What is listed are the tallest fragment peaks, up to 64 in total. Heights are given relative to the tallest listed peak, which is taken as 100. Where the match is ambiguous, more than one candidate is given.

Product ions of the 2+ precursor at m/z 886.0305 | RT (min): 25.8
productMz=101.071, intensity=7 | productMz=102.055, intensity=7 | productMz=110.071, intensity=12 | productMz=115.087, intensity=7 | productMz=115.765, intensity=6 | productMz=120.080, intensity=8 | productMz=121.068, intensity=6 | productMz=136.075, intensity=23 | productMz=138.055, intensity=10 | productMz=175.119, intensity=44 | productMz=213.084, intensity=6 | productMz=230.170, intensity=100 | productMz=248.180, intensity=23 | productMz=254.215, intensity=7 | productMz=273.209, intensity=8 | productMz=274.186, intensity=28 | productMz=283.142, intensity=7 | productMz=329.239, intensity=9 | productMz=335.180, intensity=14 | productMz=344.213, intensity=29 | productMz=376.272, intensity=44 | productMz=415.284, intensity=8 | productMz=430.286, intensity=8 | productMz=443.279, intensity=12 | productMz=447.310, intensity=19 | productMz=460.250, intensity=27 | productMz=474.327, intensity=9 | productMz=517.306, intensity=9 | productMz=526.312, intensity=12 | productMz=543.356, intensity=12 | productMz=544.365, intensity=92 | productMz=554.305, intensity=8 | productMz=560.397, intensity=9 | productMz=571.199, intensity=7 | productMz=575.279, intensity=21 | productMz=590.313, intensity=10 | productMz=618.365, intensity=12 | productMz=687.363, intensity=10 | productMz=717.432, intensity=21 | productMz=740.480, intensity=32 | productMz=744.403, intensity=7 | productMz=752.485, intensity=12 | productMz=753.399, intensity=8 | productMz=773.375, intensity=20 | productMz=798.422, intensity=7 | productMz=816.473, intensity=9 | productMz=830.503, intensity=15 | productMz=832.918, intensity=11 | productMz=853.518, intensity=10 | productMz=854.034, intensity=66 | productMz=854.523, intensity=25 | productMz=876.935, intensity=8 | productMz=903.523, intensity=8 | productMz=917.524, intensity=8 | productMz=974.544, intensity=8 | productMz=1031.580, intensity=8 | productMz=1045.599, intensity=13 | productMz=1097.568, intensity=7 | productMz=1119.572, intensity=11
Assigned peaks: y1+ +K[+229.1629] (376.272); y2+ +A (447.310); y3+ +P (544.365); y5+ +PV (740.480); y6+ +N (854.523); b1+ +[+229.1629]-N (344.213); b2+ +V (443.279); b3+ +M[+15.9949] (590.313); b5+ +IL (816.473); b6+ +T (917.524); b7+ +N (1031.580); y2-NH3+ (430.286); y8-NH3++ (526.312); b5-CH4SO+ (752.485); a2+ (415.284); intact tag (230.170)
Peptide call: [+229.1629]-NVM[+15.9949]ILTNPVPAK[+229.1629] (very strong, 99%)
Modifications: a TMT 6/10/11-plex tag on the N-terminus, oxidation on M3 and a TMT 6/10/11-plex tag on K12
Formula: C74[13C]8H141N17[15N]2O21S
Monoisotopic mass: 1770.0479 Da
Cleavages seen: 9 of 11
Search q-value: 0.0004
Protein match: Testin (TES, Q90YH9)
Observed mass: 1770.046 Da

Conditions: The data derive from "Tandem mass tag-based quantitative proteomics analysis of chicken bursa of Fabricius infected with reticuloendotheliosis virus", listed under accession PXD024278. Sample origin: Gallus gallus. Conditions of this sample: strain: specific-pathogen-free chicken; material: bursa of Fabricius; fraction: 5. Protease for the digest: trypsin. Precursors were fragmented using HCD; instrument: Q Exactive Plus.